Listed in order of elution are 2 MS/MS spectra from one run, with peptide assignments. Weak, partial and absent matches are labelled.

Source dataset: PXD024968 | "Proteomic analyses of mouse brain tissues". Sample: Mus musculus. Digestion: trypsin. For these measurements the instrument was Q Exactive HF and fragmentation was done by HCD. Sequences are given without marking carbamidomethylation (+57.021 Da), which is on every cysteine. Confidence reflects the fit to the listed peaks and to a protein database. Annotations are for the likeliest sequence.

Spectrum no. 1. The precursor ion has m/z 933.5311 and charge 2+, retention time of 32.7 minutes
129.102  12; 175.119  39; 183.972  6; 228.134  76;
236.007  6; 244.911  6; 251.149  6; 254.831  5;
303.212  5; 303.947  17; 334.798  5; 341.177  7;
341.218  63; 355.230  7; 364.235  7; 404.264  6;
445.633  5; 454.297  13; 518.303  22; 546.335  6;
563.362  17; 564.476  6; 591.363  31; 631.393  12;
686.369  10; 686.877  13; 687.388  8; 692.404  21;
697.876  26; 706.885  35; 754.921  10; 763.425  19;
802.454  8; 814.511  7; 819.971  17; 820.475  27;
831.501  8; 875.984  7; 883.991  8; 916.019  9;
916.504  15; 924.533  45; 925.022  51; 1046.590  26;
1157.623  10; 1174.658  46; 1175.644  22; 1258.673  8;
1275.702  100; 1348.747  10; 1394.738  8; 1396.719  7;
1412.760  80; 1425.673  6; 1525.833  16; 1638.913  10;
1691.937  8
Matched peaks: 129.102 -> y1-H2O, 228.134 -> b2, 341.218 -> b3, 364.235 -> int(LLH), 454.297 -> b4, 518.303 -> y4, 591.363 -> b5, 631.393 -> y5, 692.404 -> b6, 697.876 -> y12-H2O(2+), 706.885 -> y12(2+), 754.921 -> y13-NH3(2+), 763.425 -> y13(2+), 802.454 -> b7-H2O, 819.971 -> y14(2+), 820.475 -> b7, 831.501 -> y7, 883.991 -> y15(2+), 916.504 -> b8-H2O, 924.533 -> precursor-H2O(2+), 925.022 -> precursor-NH3(2+), 1046.590 -> y9, 1157.623 -> y10-NH3, 1174.658 -> y10, 1258.673 -> y11-NH3, 1275.702 -> y11, 1348.747 -> b12, 1394.738 -> y12-H2O, 1412.760 -> y12, 1525.833 -> y13, 1638.913 -> y14
Rank 1: VQLLHTQNTSLINT[+27.9949]KK, probability 0.60; else VQLLHTQNTSLINTK[+27.9949]K, probability 0.20; else something else, probability 0.20
These differ only in where the modification sits.

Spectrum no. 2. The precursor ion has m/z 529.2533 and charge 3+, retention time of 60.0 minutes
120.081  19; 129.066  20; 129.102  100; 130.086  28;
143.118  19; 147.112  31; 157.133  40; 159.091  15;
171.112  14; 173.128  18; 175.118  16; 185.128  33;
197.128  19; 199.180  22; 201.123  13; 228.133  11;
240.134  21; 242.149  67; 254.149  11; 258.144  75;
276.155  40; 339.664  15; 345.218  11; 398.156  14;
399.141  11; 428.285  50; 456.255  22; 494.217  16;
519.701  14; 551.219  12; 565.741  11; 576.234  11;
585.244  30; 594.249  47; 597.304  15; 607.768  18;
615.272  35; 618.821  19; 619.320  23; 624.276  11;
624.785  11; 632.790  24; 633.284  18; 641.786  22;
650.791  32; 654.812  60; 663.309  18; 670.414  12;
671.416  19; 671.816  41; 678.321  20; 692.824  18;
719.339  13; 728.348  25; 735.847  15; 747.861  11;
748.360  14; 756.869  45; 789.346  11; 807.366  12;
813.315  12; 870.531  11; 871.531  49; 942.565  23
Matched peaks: 129.066 -> b2, 129.102 -> y1-H2O, 130.086 -> y1-NH3, 147.112 -> y1, 242.149 -> b3, 258.144 -> y2-H2O, 276.155 -> y2, 339.664 -> y5(2+), 678.321 -> y5, 813.315 -> y6-H2O
Rank 1: AGLLGTLEEMRDEK + an aluminium ion in place of three protons (+23.958 Da) (site open), probability 0.40; else something else, probability 0.60